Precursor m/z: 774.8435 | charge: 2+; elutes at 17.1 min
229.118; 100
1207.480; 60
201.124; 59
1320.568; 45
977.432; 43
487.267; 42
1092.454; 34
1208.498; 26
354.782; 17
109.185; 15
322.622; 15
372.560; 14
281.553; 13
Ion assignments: 487.267 is y4, 977.432 is y9, 1092.454 is y10 +D, 1207.480 is y11 +D, 1320.568 is y12 +L, 229.118 is b2 +VE, 201.124 is a2
Suggested sequence: VELDDSDSNSPGWK
P(correct): 0.90
Alternative assignments: n/a
Elemental formula: C65H97N17O27
Calculated monoisotopic mass: 1547.6740 Da
Observed mass: 1547.672 Da
Residues whose order the peaks leave open: V1-E2, S6-S10, P11-K14

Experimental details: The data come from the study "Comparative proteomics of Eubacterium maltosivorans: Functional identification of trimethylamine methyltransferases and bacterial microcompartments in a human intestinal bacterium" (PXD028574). The material is from Eubacterium maltosivorans. Conditions of this sample: material: cells; medium: basal medium with 2.5 g/L peptone and 2.5 g/L yeast extract; time: late exponential phase. The digest was prepared with trypsin. Recorded with HCD fragmentation (instrument: Orbitrap Exploris 480).